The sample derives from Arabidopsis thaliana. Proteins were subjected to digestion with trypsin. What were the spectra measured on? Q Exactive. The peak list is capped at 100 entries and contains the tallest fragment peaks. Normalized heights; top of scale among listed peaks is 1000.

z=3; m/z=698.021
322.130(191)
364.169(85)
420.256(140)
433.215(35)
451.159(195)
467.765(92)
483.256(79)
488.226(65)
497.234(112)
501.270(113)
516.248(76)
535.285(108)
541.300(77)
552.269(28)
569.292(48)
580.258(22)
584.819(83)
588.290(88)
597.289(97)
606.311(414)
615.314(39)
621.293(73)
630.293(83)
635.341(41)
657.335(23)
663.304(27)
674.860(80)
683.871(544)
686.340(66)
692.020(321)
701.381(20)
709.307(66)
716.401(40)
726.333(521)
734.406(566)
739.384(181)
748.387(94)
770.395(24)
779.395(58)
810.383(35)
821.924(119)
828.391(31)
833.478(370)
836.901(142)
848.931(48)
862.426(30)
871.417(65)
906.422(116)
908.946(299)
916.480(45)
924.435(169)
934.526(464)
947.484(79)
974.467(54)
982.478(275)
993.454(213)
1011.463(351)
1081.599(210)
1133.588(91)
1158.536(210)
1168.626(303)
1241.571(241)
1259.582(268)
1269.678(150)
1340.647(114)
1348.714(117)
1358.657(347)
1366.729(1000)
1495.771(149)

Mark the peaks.
* 467.77 = y9++
* 497.23 = b8-H2O++
* 541.30 = y10++
* 569.29 = a4
* 580.26 = b4-NH3
* 584.82 = y11++
* 597.29 = b4
* 606.31 = y6
* 621.29 = b10-H2O++
* 630.29 = b10++
* 635.34 = y12++
* 674.86 = y13-H2O++
* 683.87 = y13++
* 692.02 = precursor-H2O+++
* 709.31 = b5-NH3
* 716.40 = y7-H2O
* 726.33 = b5
* 734.41 = y7
* 739.38 = y14-H2O++
* 748.39 = y14++
* 770.40 = b13-H2O++
* 779.40 = b13++
* 821.92 = y15++
* 828.39 = b14-NH3++
* 833.48 = y8
* 836.90 = b14++
* 871.42 = b15-H2O++
* 906.42 = b7-H2O
* 908.95 = y16++
* 924.44 = b7
* 934.53 = y9
* 982.48 = y17++
* 993.45 = b8-H2O
* 1011.46 = b8
* 1081.60 = y10
* 1158.54 = b9
* 1168.63 = y11
* 1241.57 = b10-H2O
* 1259.58 = b10
* 1269.68 = y12
* 1340.65 = b11-H2O
* 1348.71 = y13-H2O
* 1358.66 = b11
* 1366.73 = y13
* 1495.77 = y14

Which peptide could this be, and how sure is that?
KFC(pam)FEPTSFTVKADSVSK
Certainty: high